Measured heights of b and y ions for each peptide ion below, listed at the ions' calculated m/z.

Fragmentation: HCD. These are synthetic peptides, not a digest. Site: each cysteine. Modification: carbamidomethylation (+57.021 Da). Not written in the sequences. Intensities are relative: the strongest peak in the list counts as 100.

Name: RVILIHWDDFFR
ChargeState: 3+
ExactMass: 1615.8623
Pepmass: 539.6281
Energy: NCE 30
x: [175.119,298.218,322.187,366.748,369.261,443.198,459.787,469.256,482.345,511.728,517.301,574.814,584.283,595.429,648.348,699.310,721.883,730.888,732.488,885.389,1022.448]
relInt: [8,4,3,40,7,3,7,19,27,32,9,23,19,100,7,47,3,3,21,73,9]
ann: ["y1","b5 2+","y2","b6 2+","b3","y6 2+","b7 2+","y3","b4","y7 2+","b8 2+","b9 2+","y4","b5","b10 2+","y5","b11 2+","y11 2+","b6","y6","y7"]

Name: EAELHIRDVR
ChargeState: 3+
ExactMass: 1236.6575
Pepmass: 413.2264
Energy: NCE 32
x: [175.119,201.087,273.161,274.187,329.703,389.214,398.233,454.775,519.296,554.815]
relInt: [11,3,5,100,20,3,31,22,17,6]
ann: ["y1","b2","y4 2+","y2","y5 2+","y3","y6 2+","y7 2+","y8 2+","y9 2+"]

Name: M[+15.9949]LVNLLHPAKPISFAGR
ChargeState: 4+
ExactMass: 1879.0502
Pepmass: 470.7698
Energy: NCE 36
x: [175.119,225.627,232.140,261.127,303.178,348.538,360.195,374.211,394.224,419.236,438.259,450.246,473.777,474.238,507.628,522.303,537.278,578.346,587.322,590.833,647.375,650.362,700.406,703.917,747.415,760.938,875.510,946.547,1043.600,1180.659]
relInt: [10,2,8,8,27,2,7,12,5,2,11,31,1,2,2,24,100,1,8,8,3,16,4,1,82,3,8,8,31,2]
ann: ["y1","y4 2+","y2","b2","y3","y10 3+","b3","y7 2+","y11 3+","b7 2+","y8 2+","y4","y9 2+","b4","y14 3+","y10 2+","y5","y16 3+","b5","y11 2+","y12 2+","y6","b6","y13 2+","y7","y14 2+","y8","y9","y10","y11"]